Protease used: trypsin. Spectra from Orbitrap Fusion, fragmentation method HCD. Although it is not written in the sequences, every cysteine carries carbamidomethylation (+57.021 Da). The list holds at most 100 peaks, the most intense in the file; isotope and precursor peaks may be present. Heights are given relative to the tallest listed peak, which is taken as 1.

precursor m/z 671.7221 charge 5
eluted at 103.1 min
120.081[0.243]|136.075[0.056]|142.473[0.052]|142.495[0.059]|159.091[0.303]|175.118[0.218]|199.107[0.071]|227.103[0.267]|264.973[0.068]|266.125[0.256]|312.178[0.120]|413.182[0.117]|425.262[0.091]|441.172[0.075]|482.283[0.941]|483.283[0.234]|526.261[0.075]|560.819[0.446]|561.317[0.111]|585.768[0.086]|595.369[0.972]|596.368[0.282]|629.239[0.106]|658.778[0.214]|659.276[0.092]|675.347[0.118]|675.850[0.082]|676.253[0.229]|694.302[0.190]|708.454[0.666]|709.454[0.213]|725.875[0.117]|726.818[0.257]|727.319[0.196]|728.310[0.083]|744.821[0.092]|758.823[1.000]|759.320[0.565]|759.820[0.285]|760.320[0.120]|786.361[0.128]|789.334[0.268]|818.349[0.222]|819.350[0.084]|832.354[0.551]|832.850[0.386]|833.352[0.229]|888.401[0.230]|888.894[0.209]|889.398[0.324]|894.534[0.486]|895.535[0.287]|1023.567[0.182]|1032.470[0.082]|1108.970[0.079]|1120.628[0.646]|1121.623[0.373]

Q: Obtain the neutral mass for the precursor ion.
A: 3353.574 Da, obtained as 5 × (m/z − 1.00728).

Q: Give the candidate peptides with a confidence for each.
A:
1. HQCSYLVGSHM[Oxidation]AEFLQTGGDPEWLLGLHR 99%

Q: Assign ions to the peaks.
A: Imm-F (120.08) | Imm-Y (136.08) | Imm-W (159.09) | y1 (175.12) | int(PE-CO) (199.11) | int(PE) (227.10) | b2 (266.13) | y2 (312.18) | int(PEW) (413.18) | y3 (425.26) | y4 (482.28) | y4 isotope (483.28) | y9 2+ (560.82) | y9 2+ isotope (561.32) | y5 (595.37) | y5 isotope (596.37) | b11 2+ (658.78) | b11 2+ isotope (659.28) | y12 2+ (675.35) | y12 2+ isotope (675.85) | b5 (676.25) | b12 2+ (694.30) | y6 (708.45) | y6 isotope (709.45) | y13 2+ (725.88) | b13 2+ (758.82) | b13 2+ isotope (759.32) | b13 2+ 2nd isotope (759.82) | b13 2+ 3rd isotope (760.32) | b6 (789.33) | b14 2+ (832.35) | b14 2+ isotope (832.85) | b14 2+ 2nd isotope (833.35) | b7 (888.40) | y7 (894.53) | y7 isotope (895.54) | y8 (1023.57) | b9 (1032.47) | b20-H2O 2+ (1108.97) | y9 (1120.63) | y9 isotope (1121.62)

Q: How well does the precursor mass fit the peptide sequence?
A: Theoretical m/z = 671.7215, thus error = +0.9 ppm.

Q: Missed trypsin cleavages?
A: No, none.

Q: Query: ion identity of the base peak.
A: Identity of m/z 758.823: b13 2+ - the first 13 residues (HQCSYLVGSHMAE), charge 2+.